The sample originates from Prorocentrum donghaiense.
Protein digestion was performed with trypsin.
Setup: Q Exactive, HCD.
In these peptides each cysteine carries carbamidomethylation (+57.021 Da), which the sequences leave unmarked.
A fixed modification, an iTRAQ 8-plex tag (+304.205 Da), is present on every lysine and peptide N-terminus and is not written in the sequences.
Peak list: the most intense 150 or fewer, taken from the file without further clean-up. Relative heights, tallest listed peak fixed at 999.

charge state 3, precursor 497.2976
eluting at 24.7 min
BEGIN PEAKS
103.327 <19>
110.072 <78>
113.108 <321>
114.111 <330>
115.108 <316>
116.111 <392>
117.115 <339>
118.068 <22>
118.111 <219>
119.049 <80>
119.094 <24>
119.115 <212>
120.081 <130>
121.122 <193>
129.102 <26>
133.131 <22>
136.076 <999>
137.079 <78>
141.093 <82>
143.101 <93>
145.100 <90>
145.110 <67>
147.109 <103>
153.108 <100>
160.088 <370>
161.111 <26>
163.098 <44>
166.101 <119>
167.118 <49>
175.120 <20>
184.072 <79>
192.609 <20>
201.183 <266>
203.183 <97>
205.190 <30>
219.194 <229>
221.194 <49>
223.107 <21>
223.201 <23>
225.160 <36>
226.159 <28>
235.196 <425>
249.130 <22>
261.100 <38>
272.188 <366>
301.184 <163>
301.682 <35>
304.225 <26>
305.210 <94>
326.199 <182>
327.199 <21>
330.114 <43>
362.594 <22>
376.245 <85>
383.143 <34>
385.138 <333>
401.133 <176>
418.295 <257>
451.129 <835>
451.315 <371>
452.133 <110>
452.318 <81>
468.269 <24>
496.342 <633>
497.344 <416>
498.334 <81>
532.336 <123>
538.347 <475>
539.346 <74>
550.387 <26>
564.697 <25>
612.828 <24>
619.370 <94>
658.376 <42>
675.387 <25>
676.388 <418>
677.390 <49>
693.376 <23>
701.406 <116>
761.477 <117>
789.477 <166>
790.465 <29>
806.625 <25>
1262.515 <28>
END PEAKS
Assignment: LNSGLYSK (99%)
Mods: only the fixed ones
Molecular formula: C53[13C]14H112N16[15N]2O19
Theoretical neutral mass: 1488.8762 Da
Error: -3.5 ppm
Matched intensity: 47%
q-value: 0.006
Precursor neutral mass: 1488.871 Da
Fragment annotation:
113.108	tag reporter
114.111	tag reporter
115.108	tag reporter
116.111	tag reporter
117.115	tag reporter
118.111	tag reporter
119.115	tag reporter
121.122	tag reporter
136.076	imm Y
137.079	imm Y isotope
226.159	y1++
305.210	whole tag
418.295	b1
451.315	y1
452.318	y1 isotope
532.336	b2
538.347	y2
539.346	y2 isotope
619.370	b3
658.376	b4-H2O
676.388	b4
677.390	b4 isotope
701.406	y3
761.477	a5
789.477	b5